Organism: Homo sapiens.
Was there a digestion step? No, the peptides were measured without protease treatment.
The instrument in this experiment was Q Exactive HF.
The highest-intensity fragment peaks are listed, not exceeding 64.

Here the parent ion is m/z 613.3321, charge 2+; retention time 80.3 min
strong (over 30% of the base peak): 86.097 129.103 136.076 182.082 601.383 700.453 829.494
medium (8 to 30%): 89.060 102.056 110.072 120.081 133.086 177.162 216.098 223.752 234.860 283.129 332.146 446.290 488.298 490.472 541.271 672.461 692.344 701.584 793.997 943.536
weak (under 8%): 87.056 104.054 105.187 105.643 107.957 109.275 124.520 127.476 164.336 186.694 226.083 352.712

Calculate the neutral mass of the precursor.
The neutral mass is 1224.650 Da, from (m/z − 1.00728) × 2.

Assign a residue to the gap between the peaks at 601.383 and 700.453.
The gap equals 99.070 and corresponds to valine (V), which has a residue mass of 99.068.

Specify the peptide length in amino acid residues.
Peptide length = 10 residues.

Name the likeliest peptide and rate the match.
ARFILVENTY
Posterior probability: 0.99

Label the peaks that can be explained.
m/z 700.453: b6
m/z 829.494: b7
m/z 601.383: b5
m/z 182.082: y1
m/z 86.097: imm. L/I
m/z 136.076: imm. Y
m/z 943.536: b8
m/z 120.081: imm. F
m/z 283.129: y2
m/z 488.298: b4
m/z 102.056: imm. E
m/z 216.098: internal NT
m/z 87.056: imm. N

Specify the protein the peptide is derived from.
Protein Niban 2 (NIBAN2, Q96TA1), residues 528 to 537.

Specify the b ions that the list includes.
b4, b5, b6, b7 and b8.

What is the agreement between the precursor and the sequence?
Taking 613.3324 as the calculated m/z, the error equals -0.5 ppm.